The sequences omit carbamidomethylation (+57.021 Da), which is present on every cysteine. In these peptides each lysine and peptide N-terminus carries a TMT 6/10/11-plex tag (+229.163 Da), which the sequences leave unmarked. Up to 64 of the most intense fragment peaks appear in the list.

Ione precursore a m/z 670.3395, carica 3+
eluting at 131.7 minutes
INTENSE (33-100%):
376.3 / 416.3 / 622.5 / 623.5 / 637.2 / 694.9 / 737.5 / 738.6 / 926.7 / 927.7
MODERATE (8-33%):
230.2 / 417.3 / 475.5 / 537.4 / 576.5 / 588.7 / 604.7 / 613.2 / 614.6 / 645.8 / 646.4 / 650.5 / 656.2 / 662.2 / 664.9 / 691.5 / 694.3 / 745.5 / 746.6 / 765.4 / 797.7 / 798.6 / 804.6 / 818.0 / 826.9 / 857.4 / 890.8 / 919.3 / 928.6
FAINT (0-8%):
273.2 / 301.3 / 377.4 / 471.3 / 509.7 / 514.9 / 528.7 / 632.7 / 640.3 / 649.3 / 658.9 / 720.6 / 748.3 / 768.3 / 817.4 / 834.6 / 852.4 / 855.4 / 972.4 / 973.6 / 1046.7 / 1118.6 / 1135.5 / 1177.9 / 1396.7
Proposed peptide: ADVVMSMATDDFVK, carrying a sodium ion in place of a proton (+21.982 Da) at an undetermined site (confidence 90%)
Protein: Hydroxysteroid dehydrogenase-like protein 2 (Hsdl2, Q2TPA8) | Protein's organism: Mus musculus | Measured neutral mass: 2007.997 Da
Ion assignments: 376.3 -> y1+; 475.5 -> y2+; 622.5 -> y3+; 737.5 -> y4+; 1046.7 -> y7+; 797.7 -> y12++; 301.3 -> b1+; 416.3 -> b2+; 745.5 -> b5+; 1135.5 -> b9+; 637.2 -> b10++; 694.3 -> b11++; 817.4 -> b13++; 720.6 -> y4-NH3+; 514.9 -> y7-H2O++; 273.2 -> a1+; 804.6 -> a6+; 377.4 -> y1+ iso1; 417.3 -> b2+ iso1; 623.5 -> y3+ iso1

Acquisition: Species: Mus musculus. The sample: strain: Diversity Outbred; material: heart; mixed in run: 10 mice of ages 6, 12 and 18 months, both sexes. The protease used was trypsin. Note that the data were acquired on Orbitrap Fusion with CID fragmentation. Fragment masses are of low resolution, good to about 0.5 m/z.